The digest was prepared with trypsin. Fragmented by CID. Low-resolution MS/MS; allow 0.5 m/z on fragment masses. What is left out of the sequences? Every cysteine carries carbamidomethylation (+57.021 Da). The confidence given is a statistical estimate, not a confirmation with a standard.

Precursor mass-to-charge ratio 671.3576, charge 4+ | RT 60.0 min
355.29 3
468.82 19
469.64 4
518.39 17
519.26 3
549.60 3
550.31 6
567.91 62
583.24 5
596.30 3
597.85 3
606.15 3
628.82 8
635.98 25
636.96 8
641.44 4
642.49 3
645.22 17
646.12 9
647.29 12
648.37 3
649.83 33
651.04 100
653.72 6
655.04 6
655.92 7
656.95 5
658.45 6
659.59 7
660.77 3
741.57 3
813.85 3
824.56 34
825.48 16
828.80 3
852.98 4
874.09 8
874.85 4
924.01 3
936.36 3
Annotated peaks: none made
Suggested sequence: no reliable match